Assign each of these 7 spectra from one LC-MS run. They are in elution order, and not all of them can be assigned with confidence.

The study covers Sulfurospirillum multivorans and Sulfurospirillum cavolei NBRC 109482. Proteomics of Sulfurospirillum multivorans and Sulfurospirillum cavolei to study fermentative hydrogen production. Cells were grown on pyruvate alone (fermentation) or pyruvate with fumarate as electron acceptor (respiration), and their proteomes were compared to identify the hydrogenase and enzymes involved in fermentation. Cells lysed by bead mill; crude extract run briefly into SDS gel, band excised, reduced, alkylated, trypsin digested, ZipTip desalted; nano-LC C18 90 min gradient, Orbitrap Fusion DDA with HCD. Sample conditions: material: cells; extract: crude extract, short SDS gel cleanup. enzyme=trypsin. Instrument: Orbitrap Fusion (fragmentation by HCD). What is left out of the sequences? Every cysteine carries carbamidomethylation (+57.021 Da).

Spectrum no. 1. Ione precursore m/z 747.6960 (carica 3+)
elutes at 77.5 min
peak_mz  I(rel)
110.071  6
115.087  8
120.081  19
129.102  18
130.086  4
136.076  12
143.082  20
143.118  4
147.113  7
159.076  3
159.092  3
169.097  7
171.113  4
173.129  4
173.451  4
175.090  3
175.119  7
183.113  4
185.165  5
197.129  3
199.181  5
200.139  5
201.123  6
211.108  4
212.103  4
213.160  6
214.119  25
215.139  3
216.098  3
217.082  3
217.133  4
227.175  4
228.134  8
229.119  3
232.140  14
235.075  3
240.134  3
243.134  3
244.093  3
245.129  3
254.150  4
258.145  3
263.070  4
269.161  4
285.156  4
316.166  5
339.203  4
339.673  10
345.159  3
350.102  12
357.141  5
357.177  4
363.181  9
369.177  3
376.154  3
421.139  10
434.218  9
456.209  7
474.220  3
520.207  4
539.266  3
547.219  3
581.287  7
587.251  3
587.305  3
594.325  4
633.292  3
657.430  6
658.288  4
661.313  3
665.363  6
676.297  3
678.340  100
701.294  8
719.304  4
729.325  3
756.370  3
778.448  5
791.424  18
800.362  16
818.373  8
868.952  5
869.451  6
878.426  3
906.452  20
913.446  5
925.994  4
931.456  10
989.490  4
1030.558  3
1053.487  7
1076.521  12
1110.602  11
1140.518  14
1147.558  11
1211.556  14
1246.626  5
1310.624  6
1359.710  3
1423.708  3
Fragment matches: y1 +R at 175.12, y2 +G at 232.14, y3 +M at 363.18, y4 +A at 434.22, y5 +F at 581.29, y6 +P at 678.34, y6++ at 339.67, y7 +L at 791.42, y8 +D at 906.45, y9 +M(+15.99) at 1053.49, y10 +S at 1140.52, y11 +A at 1211.56, y12 +V at 1310.62, y13 +I at 1423.71, b2 +AA at 143.08, b3 +A at 214.12, b4 +M at 345.16, b6 +SD at 547.22, b8 +AT at 719.30, b9 +V at 818.37, b10 +I at 931.46, y6-NH3 at 661.31, y9-CH4SO at 989.49, y11-CH4SO at 1147.56, y12-CH4SO at 1246.63, y13-CH4SO at 1359.71, y21-H2O++ at 1076.52, b8-H2O at 701.29, b9-H2O at 800.36, b10-H2O at 913.45, a2 at 115.09, internal VA-CO at 143.12, internal AS at 159.08, internal VA at 171.11, internal TV-CO at 173.13, internal TV-H2O at 183.11, internal VI-CO at 185.17, internal TV at 201.12, internal VI at 213.16, internal PF-CO at 217.13, internal DL at 229.12, internal SM(+15.99) at 235.08, internal VAS-H2O at 240.13, internal PF at 245.13, internal VAS at 258.15, internal M(+15.99)D at 263.07, internal PFA at 316.17, internal SM(+15.99)D at 350.10, internal M(+15.99)DL at 376.15, internal ASM(+15.99)D at 421.14, immonium F at 120.08
Candidates, best first:
1) AAAMSDATVIVASM(+15.99)DLPFAMGR (99%)
Explained intensity: 68%; Residues the ladder does not order: S5-D6, A7-T8

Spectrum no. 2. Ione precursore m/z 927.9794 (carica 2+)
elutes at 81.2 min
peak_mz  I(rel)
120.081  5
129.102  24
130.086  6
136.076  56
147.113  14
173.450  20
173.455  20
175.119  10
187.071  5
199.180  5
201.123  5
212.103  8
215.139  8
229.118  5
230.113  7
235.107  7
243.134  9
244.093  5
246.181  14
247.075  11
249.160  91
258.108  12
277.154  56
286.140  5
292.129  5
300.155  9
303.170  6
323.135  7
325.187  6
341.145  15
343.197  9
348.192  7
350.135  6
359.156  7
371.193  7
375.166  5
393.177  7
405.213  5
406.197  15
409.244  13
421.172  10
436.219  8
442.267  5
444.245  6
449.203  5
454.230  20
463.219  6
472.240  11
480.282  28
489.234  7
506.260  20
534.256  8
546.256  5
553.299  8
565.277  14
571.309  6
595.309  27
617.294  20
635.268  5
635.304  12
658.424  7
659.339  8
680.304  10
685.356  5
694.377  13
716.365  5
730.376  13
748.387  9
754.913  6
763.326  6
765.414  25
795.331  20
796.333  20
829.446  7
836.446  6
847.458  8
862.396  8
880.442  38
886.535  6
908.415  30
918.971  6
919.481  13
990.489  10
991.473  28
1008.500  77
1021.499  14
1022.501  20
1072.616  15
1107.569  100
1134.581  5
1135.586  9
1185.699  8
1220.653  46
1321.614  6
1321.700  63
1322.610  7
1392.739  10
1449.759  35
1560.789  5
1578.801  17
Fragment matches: y1 +K at 147.11, y2 +V at 246.18, y3 +Y at 409.24, y4 +A at 480.28, y5 +D at 595.31, y6 +V at 694.38, y7 +A at 765.41, y8 +D at 880.44, y9 +Q at 1008.50, y10 +V at 1107.57, y11 +L at 1220.65, y12 +T at 1321.70, y13 +A at 1392.74, y14 +G at 1449.76, y15 +E at 1578.80, b2 +YL at 277.15, b3 +E at 406.20, b4 +G at 463.22, b5 +A at 534.26, b6 +T at 635.30, b7 +L at 748.39, b8 +V at 847.46, y1-H2O at 129.10, y1-NH3 at 130.09, y9-H2O at 990.49, y9-NH3 at 991.47, y15-H2O at 1560.79, b6-H2O at 617.29, b7-H2O at 730.38, b8-H2O at 829.45, a2 at 249.16, a5 at 506.26, precursor-H2O++ at 918.97, internal EG at 187.07, internal GAT-H2O at 212.10, internal TL at 215.14, internal GAT at 230.11, internal AY at 235.11, internal LE at 243.13, internal QD at 244.09, internal EGA at 258.11, internal DAV at 286.14, internal LEG at 300.16, internal GATL at 343.20, internal DAY at 350.14, internal EGAT at 359.16, internal LEGA at 371.19, internal TLVQ at 442.27, internal VDAY at 449.20, immonium Y at 136.08
Candidates, best first:
1) YLEGATLVQDAVDAYVK (99%)
Explained intensity: 68%; Residues the ladder does not order: Y1-L2
Likely interfering peptide: MDINDDQILKVEGTALILDDSMTAR/3 at m/z 926.46, with y1 at 175.12, b2 at 247.08, y5 at 565.28, y6 at 680.30, y7 at 795.33, y8 at 908.42, y9 at 1021.50, y10 at 1134.58

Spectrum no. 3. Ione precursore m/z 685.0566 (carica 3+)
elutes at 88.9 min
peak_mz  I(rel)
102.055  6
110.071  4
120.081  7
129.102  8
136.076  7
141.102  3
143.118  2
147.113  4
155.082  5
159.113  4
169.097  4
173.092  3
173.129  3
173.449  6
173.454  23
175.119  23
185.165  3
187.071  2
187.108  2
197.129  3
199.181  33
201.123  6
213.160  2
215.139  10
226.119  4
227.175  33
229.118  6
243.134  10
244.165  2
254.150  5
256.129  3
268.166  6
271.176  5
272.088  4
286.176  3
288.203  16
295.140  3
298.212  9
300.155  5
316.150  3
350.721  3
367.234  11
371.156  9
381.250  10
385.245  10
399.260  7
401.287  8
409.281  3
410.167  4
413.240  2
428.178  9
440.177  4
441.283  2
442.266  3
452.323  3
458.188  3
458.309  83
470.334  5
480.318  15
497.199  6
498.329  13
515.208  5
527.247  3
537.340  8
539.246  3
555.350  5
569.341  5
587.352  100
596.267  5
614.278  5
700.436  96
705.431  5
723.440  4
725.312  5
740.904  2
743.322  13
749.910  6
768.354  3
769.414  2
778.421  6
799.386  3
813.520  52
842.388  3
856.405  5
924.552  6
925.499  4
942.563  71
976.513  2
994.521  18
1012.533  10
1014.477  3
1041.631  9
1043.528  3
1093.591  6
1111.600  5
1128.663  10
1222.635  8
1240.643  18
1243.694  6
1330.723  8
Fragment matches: y1 +R at 175.12, y2 +I at 288.20, y3 +L at 401.29, y4 +G at 458.31, y5 +E at 587.35, y6 +L at 700.44, y6++ at 350.72, y7 +I at 813.52, y8 +E at 942.56, y9 +V at 1041.63, y10 +S at 1128.66, y11 +D at 1243.69, y12 +S at 1330.72, y14++ +PA at 749.91, y15++ +G at 778.42, b2 +IL at 227.18, b3 +A at 298.21, b4 +T at 399.26, b5 +V at 498.33, b6 +G at 555.35, b8 +PA at 723.44, b10 +SD at 925.50, b11 +S at 1012.53, b12 +V at 1111.60, b13 +E at 1240.64, y2-NH3 at 271.18, y4-NH3 at 441.28, y5-H2O at 569.34, y8-H2O at 924.55, y14-H2O++ at 740.90, y15-H2O++ at 769.41, b4-H2O at 381.25, b5-H2O at 480.32, b6-H2O at 537.34, b8-H2O at 705.43, b11-H2O at 994.52, b12-H2O at 1093.59, b13-H2O at 1222.64, a2 at 199.18, a5 at 470.33, internal PA-CO at 141.10, internal GP at 155.08, internal SV-CO at 159.11, internal PA at 169.10, internal AT at 173.09, internal TV-CO at 173.13, internal EG at 187.07, internal SV at 187.11, internal TV at 201.12, internal EI-CO at 215.14, internal GPA at 226.12, internal VE at 229.12, internal EI at 243.13, internal VGP at 254.15, internal PAS at 256.13, internal LAT-H2O at 268.17, internal LAT at 286.18, internal LEG at 300.16, internal SVE at 316.15, internal PASD at 371.16, internal LATV at 385.25, internal ILEG at 413.24, internal PASDS at 458.19, immonium E at 102.06
Candidates, best first:
1) ILATVGPASDSVEILEGLIR (99%)
Explained intensity: 83%; Residues the ladder does not order: P7-A8

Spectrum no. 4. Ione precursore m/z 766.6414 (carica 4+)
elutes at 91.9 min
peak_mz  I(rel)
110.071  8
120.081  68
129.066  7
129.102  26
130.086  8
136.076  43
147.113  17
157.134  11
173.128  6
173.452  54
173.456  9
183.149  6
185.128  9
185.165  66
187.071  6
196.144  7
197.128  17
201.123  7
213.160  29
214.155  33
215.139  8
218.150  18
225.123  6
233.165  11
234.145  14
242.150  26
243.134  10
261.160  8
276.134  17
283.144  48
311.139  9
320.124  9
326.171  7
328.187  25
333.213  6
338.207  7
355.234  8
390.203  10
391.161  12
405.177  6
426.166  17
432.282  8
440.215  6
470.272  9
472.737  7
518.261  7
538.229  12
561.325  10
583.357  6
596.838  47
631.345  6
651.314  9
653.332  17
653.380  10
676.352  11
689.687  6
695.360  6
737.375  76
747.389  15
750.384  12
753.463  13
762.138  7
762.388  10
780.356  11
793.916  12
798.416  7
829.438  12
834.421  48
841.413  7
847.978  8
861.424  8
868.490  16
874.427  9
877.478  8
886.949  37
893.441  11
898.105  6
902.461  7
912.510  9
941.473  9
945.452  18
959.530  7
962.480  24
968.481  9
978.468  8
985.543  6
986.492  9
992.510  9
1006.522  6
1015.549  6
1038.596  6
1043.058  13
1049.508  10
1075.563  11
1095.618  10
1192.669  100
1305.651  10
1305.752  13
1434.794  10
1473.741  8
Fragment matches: y1 +K at 147.11, y2 +A at 218.15, y4 +TI at 432.28, y5 +E at 561.33, y6 +D at 676.35, y7 +A at 747.39, y8 +S at 834.42, y9 +Q at 962.48, y10 +L at 1075.56, y24+++ at 941.47, b2 +QI at 242.15, b3 +L at 355.23, y1-H2O at 129.10, y1-NH3 at 130.09, y2-NH3 at 201.12, y9-NH3 at 945.45, y9-H2O++ at 472.74, b2-NH3 at 225.12, b3-NH3 at 338.21, b7-H2O at 798.42, b16-NH3++ at 986.49, a2 at 214.16, precursor-H2O++++ at 762.14, precursor-NH3++++ at 762.39, internal FQD at 391.16, internal FQE at 405.18, internal IFQE at 518.26, immonium H at 110.07, immonium F at 120.08
Candidates, best first:
1) QILQAFDHFQDKIFQELQSADETIAK (90%)
Explained intensity: 29%; Residues the ladder does not order: Q1-I2, Q4-E16, T23-I24

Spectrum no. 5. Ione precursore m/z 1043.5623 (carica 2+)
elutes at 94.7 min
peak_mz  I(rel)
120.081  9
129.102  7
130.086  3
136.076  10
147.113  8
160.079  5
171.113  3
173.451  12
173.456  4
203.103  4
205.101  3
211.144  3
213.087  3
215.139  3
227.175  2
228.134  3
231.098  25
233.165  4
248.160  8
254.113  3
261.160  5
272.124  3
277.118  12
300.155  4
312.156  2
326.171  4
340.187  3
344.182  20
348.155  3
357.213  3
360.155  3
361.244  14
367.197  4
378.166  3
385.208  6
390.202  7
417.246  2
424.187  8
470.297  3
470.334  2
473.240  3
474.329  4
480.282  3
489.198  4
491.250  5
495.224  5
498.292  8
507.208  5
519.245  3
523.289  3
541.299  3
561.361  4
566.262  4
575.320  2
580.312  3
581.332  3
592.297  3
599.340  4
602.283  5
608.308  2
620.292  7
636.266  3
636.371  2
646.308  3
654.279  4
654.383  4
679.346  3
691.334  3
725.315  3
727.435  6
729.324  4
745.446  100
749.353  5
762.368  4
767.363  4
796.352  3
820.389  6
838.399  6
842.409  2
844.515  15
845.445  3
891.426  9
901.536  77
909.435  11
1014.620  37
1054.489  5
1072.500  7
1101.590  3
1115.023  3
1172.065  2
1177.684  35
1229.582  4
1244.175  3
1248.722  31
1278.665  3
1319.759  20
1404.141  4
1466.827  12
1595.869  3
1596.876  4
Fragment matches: y1 +K at 147.11, y2 +T at 248.16, y3 +L at 361.24, y4 +I at 474.33, y5 +S at 561.36, y7 +PS at 745.45, y8 +V at 844.52, y9 +G at 901.54, y10 +L at 1014.62, y11 +Y at 1177.68, y12 +A at 1248.72, y13 +A at 1319.76, y14 +F at 1466.83, y15 +E at 1595.87, b2 +TE at 231.10, b3 +I at 344.18, b4 +F at 491.25, b5 +E at 620.29, b6 +F at 767.36, b7 +A at 838.40, b8 +A at 909.44, b9 +Y at 1072.50, y1-H2O at 129.10, y1-NH3 at 130.09, y7-H2O at 727.44, b2-H2O at 213.09, b3-H2O at 326.17, b4-H2O at 473.24, b5-H2O at 602.28, b6-H2O at 749.35, b7-H2O at 820.39, b8-H2O at 891.43, b9-H2O at 1054.49, a2 at 203.10, a5 at 592.30, internal LG at 171.11, internal LT at 215.14, internal IL at 227.18, internal IF-CO at 233.17, internal PSS-H2O at 254.11, internal IF at 261.16, internal PSS at 272.12, internal FE at 277.12, internal EFA at 348.16, internal PSSI at 385.21, internal EIF at 390.20, internal FEF at 424.19, internal FEFA at 495.22, internal PSSIL at 498.29, internal EIFE at 519.25, internal PSSILT at 599.34, immonium F at 120.08, immonium Y at 136.08, y15 iso1 at 1596.88
Candidates, best first:
1) TEIFEFAAYLGVPSSILTK (99%)
Explained intensity: 80%; Residues the ladder does not order: T1-E2, P13-S14

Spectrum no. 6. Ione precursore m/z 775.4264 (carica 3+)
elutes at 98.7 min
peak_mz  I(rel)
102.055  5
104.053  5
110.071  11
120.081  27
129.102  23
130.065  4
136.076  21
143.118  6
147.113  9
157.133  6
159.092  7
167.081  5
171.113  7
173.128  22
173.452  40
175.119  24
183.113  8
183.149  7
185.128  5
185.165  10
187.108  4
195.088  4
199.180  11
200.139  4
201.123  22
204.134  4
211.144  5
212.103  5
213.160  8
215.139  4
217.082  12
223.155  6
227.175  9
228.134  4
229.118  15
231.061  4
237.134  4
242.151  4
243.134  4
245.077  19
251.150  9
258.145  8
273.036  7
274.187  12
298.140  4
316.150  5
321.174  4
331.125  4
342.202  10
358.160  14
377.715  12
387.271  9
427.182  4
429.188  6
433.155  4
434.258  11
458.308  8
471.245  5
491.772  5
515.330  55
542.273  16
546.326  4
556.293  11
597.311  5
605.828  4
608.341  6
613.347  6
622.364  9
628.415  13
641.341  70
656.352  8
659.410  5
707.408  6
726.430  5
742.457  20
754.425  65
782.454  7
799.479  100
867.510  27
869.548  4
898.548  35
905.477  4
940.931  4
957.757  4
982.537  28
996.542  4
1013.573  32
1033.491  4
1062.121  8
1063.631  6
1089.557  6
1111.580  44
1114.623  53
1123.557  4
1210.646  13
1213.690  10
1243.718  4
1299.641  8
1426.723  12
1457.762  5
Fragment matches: y1 +R at 175.12, y2 +V at 274.19, y3 +I at 387.27, y4 +A at 458.31, y5 +G at 515.33, y6 +I at 628.42, y7 +N at 742.46, y8 +G at 799.48, y9 +V at 898.55, y10 +D at 1013.57, y11 +T at 1114.62, y12 +V at 1213.69, y14 +DE at 1457.76, b2 +HG at 195.09, b4 +SF at 429.19, b5 +L at 542.27, b6 +V at 641.34, b6++ at 321.17, b7 +I at 754.43, b7++ at 377.72, b8 +L at 867.51, b8++ at 434.26, b9 +D at 982.54, b9++ at 491.77, b10 +E at 1111.58, b10++ at 556.29, b11 +V at 1210.65, b11++ at 605.83, b12++ +T at 656.35, b13 +D at 1426.72, b17++ at 905.48, y8-NH3 at 782.45, y10-NH3 at 996.54, a6 at 613.35, a7 at 726.43, internal IG-CO at 143.12, internal AI-CO at 157.13, internal IG at 171.11, internal VT-CO at 173.13, internal VT-H2O at 183.11, internal AI at 185.13, internal LV-CO at 185.17, internal IL-CO at 199.18, internal NI-CO at 200.14, internal VT at 201.12, internal LV at 213.16, internal TD at 217.08, internal IL at 227.18, internal NI at 228.13, internal LD at 229.12, internal IGA at 242.15, internal DE at 245.08, internal VTD-H2O at 298.14, internal VTD at 316.15, internal ILD at 342.20, internal LDE at 358.16, internal ILDE at 471.25, immonium E at 102.06, immonium H at 110.07, immonium F at 120.08
Candidates, best first:
1) HGSFLVILDEVTDVGNIGAIVR (99%)
Explained intensity: 78%; Residues the ladder does not order: H1-G2, S3-F4

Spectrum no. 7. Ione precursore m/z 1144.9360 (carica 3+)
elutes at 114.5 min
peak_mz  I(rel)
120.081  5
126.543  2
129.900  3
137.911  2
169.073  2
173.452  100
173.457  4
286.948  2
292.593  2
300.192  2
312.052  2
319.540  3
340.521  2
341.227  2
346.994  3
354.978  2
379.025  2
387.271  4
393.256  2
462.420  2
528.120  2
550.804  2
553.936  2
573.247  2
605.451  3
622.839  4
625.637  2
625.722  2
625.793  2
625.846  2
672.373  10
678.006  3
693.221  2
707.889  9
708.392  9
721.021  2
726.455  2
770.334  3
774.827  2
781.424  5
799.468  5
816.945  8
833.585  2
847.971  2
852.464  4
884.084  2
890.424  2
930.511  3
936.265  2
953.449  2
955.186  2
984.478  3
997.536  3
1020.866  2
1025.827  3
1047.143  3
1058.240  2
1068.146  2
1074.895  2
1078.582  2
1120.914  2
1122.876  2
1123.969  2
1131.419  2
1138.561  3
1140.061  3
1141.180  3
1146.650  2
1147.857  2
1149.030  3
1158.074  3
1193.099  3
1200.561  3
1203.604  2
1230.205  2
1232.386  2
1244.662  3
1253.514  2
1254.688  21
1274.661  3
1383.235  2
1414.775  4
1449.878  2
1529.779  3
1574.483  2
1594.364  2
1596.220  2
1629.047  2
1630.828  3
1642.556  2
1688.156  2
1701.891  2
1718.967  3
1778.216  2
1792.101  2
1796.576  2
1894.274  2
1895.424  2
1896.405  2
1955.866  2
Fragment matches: y3 +LVR at 387.27, y7 at 799.47, y11 at 1254.69, y14 +GSM at 1529.78, y15 +T at 1630.83, b9 at 930.51, b13 at 1244.66, b15 +VA at 1414.78, immonium F at 120.08
Candidates, best first:
1) FPIGISFPAGSGLVAFAAVTGSMPLNMPESVLVR (60%)